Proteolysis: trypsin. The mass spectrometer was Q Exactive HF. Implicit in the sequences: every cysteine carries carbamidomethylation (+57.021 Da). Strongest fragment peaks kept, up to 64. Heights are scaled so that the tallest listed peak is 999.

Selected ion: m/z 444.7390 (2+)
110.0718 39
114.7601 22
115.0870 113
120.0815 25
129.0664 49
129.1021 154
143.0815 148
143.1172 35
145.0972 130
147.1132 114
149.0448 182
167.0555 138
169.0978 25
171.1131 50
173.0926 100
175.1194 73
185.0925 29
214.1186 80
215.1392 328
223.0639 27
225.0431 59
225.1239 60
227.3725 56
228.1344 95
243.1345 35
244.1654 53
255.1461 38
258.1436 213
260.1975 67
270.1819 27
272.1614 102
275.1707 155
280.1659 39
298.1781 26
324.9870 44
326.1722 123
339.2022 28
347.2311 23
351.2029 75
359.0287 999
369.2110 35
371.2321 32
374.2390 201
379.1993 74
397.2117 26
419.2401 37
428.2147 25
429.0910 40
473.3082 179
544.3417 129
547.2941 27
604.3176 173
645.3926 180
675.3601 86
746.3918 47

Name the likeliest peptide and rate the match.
{"AAAAGGAFPR": "99%"}

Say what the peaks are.
604.3176 (y6), 143.0815 (b2), 115.0870 (a2), 675.3601 (y7), 214.1186 (b3), 175.1194 (y1), 746.3918 (y8), 255.1461 (y2-NH3), 419.2401 (y3), 547.2941 (y5), 120.0815 (imm. F)

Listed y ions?
y1, y3, y5, y6, y7 and y8.